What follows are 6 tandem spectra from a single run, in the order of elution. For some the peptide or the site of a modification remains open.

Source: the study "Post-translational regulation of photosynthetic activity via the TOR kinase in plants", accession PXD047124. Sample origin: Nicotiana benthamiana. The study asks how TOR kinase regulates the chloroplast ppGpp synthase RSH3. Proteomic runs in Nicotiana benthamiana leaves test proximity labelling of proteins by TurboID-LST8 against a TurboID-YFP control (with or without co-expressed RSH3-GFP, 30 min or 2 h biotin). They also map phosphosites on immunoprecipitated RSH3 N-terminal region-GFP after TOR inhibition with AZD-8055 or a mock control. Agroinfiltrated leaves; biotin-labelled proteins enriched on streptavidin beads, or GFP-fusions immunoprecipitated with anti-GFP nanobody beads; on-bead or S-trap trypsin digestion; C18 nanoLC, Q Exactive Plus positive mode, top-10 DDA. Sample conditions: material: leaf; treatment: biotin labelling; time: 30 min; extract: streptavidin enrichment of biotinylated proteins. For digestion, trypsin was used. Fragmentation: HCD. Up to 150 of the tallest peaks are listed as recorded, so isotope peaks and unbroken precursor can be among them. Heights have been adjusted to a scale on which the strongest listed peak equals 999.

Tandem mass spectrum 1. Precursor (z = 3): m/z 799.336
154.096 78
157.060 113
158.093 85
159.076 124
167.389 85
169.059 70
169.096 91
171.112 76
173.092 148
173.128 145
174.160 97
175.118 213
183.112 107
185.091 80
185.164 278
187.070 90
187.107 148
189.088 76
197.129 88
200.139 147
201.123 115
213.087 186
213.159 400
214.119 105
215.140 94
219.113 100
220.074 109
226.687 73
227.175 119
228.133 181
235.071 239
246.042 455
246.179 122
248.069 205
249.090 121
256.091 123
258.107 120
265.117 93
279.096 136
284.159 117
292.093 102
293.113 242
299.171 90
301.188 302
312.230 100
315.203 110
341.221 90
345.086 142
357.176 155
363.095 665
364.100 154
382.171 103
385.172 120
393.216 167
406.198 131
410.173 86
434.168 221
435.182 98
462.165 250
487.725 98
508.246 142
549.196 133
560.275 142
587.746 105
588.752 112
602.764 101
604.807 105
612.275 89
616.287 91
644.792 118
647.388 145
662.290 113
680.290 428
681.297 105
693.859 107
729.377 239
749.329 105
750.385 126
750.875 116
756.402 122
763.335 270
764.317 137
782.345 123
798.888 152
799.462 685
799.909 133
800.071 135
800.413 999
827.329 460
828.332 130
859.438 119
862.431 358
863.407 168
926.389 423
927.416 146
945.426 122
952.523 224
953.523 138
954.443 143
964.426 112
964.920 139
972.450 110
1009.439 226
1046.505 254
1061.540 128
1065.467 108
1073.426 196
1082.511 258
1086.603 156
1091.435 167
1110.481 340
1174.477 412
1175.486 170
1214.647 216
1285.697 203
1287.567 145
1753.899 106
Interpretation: C[Carbamidomethyl]SDVSSTVDASLTM[Dioxidation]VMGDDM[Oxidation]VK
Confidence: 0.45
Other possibilities: C[Carbamidomethyl]SDVSSTVDASLTMVM[Dioxidation]GDDM[Oxidation]VK (0.45)
Fragment ions (best match):
- 246.179: y2+
- 393.216: y3+
- 508.246: y4+
- 680.290: y6+
- 1073.426: y9+
- 1174.477: y10+
- 587.746: y10++
- 1287.567: y11+
- 248.069: b2+
- 363.095: b3+
- 462.165: b4+
- 549.196: b5+
- 1110.481: y10-CH4SO+
- 345.086: b3-H2O+
- 1091.435: b11-H2O+
- 220.074: a2+
- 434.168: a4+
- 364.100: b3+ isotope
- 681.297: y6+ isotope
- 1175.486: y10+ isotope

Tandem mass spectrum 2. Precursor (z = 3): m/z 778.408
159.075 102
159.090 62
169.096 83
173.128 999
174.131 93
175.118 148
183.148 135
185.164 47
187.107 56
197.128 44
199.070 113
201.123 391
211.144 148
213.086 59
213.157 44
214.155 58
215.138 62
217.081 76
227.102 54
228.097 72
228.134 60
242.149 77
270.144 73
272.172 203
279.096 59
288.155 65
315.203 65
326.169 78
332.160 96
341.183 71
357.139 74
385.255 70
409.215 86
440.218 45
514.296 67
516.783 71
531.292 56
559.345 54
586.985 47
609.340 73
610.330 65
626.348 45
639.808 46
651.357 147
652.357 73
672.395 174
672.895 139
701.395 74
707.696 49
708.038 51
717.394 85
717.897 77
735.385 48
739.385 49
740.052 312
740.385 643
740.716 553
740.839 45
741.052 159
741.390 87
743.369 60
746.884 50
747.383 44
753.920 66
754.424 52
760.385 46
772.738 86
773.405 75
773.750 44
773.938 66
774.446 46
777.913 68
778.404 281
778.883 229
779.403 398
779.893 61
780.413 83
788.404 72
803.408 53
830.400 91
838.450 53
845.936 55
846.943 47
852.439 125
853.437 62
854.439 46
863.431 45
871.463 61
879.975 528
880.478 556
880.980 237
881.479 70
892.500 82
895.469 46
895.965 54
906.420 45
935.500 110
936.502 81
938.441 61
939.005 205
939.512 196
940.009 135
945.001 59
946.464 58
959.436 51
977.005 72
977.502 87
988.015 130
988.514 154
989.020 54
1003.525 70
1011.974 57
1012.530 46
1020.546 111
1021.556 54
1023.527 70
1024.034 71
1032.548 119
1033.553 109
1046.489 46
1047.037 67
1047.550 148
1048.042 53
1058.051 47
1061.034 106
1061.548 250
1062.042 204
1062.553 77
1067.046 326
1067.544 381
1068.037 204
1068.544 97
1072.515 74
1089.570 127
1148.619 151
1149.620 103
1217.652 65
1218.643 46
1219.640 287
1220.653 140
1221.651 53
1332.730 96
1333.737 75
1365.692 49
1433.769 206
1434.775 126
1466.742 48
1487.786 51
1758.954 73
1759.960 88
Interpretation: none found

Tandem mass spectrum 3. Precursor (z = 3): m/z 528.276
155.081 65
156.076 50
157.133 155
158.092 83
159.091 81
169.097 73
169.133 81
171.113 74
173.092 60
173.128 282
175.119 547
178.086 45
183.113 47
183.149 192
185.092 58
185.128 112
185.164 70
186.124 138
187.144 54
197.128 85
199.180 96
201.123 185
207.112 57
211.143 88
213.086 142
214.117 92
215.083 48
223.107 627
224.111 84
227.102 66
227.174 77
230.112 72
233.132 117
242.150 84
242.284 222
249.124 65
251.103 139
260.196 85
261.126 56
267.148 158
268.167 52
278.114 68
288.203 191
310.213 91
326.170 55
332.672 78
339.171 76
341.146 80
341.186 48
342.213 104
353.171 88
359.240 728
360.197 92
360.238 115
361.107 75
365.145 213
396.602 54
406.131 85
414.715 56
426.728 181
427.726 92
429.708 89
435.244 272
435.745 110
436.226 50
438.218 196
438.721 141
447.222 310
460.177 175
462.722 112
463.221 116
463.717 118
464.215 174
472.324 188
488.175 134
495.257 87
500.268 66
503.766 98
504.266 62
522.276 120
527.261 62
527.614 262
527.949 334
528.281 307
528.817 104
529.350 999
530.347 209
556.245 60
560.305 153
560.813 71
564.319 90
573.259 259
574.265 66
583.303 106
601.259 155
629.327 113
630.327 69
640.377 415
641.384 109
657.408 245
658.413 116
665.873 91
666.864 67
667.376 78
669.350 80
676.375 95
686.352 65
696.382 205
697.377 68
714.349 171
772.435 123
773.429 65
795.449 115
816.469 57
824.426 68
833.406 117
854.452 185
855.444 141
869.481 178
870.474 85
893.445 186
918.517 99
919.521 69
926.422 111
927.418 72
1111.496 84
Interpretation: unidentified

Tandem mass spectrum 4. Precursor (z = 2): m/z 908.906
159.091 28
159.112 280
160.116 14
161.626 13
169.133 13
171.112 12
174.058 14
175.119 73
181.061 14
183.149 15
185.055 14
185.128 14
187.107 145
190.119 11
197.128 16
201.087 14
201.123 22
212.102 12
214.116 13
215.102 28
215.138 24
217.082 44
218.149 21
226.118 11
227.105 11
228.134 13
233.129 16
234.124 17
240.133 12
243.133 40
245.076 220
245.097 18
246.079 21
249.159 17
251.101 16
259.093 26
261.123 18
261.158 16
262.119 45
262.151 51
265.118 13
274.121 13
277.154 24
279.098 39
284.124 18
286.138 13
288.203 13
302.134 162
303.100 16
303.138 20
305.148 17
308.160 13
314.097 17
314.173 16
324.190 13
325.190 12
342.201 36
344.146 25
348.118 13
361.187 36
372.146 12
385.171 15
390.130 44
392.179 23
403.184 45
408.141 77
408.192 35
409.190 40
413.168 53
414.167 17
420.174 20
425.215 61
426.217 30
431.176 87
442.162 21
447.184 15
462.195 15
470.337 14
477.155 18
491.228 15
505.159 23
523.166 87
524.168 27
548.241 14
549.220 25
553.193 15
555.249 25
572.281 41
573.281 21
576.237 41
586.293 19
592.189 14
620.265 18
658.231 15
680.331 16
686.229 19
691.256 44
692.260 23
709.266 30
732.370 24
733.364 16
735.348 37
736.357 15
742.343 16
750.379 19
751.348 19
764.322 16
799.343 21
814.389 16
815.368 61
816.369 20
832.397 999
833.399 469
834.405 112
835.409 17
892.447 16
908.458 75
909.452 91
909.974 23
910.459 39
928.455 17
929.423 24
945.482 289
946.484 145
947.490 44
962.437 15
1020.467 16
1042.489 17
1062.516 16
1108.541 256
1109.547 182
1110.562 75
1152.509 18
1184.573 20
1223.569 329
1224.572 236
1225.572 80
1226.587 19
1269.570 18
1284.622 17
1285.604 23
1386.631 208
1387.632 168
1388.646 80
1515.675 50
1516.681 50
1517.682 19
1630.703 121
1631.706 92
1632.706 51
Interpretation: SIDDYDYLPYFYSR
Confidence: 0.75
Fragment ions:
- 175.119: y1+
- 262.151: y2+
- 425.215: y3+
- 572.281: y4+
- 735.348: y5+
- 832.397: y6+
- 945.482: y7+
- 1108.541: y8+
- 1223.569: y9+
- 1386.631: y10+
- 201.123: b2+
- 431.176: b4+
- 709.266: b6+
- 408.192: y3-NH3+
- 555.249: y4-NH3+
- 814.389: y6-H2O+
- 815.368: y6-NH3+
- 928.455: y7-NH3+
- 413.168: b4-H2O+
- 691.256: b6-H2O+
- 403.184: a4+
- 233.129: int. PY-CO
- 249.159: int. YL-CO
- 251.101: int. YS
- 261.123: int. PY
- 277.154: int. YL
- 279.098: int. DY
- 344.146: int. IDD
- 392.179: int. DYL
- 442.162: int. YDY
- 426.217: y3+ isotope
- 573.281: y4+ isotope
- 692.260: b6-H2O+ isotope
- 736.357: y5+ isotope
- 816.369: y6-NH3+ isotope
- 833.399: y6+ isotope
- 834.405: y6+ 2nd isotope
- 835.409: y6+ 3rd isotope
- 946.484: y7+ isotope
- 947.490: y7+ 2nd isotope
- 1109.547: y8+ isotope
- 1224.572: y9+ isotope
- 1225.572: y9+ 2nd isotope
- 1387.632: y10+ isotope
- 1388.646: y10+ 2nd isotope

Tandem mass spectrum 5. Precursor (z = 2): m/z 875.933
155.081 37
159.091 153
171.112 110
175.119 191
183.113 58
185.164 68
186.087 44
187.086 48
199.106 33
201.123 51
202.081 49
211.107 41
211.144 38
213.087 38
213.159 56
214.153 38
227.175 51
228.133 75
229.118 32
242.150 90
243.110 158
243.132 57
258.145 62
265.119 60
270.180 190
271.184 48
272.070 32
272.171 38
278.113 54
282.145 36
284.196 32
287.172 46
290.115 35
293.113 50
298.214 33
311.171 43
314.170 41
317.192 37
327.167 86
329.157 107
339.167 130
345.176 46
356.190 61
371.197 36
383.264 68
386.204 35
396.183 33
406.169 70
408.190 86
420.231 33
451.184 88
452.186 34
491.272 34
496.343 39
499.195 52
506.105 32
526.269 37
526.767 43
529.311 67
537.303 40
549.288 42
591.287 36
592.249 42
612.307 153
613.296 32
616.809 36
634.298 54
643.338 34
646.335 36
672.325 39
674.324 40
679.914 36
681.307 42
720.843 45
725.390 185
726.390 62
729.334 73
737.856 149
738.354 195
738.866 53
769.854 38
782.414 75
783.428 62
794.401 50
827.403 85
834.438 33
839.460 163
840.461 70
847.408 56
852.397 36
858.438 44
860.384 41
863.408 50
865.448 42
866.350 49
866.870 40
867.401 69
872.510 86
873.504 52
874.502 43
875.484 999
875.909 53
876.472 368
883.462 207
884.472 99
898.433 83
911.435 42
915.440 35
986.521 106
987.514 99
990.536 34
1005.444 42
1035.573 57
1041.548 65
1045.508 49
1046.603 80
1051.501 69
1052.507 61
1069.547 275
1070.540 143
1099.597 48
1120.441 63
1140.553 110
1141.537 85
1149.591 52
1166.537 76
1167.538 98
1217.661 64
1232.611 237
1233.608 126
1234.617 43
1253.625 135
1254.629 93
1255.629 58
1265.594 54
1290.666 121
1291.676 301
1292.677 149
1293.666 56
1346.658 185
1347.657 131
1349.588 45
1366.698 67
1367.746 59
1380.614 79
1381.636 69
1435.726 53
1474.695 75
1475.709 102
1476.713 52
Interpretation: GLVVDVDGFNVAMDAAR via the M+2 peak
Confidence: 0.90
Matched intensity: 9%
Cleavages seen: 10 of 16
Order not shown by the fragments: G1-L2, G8-F9, N10-V11, A12-D14
Fragment ions:
- 175.119: y1+
- 317.192: y3+
- 634.298: y6+
- 847.408: y8+
- 1051.501: y10+
- 1166.537: y11+
- 1265.594: y12+
- 1380.614: y13+
- 171.112: b2+
- 270.180: b3+
- 271.184: b3+ isotope
- 1052.507: y10+ isotope
- 1167.538: y11+ isotope

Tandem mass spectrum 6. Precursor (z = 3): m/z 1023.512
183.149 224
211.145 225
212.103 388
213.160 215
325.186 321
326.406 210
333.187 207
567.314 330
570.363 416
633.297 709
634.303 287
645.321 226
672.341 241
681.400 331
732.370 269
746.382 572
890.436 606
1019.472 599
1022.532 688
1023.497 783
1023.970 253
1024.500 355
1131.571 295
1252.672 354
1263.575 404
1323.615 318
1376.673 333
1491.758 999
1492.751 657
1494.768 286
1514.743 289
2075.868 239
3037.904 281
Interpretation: VAGDTIM[Oxidation]MSPPFIVTPEEVDELISIYGK via the M+1 peak
Confidence: 0.35
Other possibilities: VAGDTIMM[Oxidation]SPPFIVTPEEVDELISIYGK via the M+1 peak (0.25)
Fragment ions (best match):
- 567.314: y5+
- 1491.758: y13+
- 746.382: y13++
- 1263.575: b12+
- 1492.751: y13+ isotope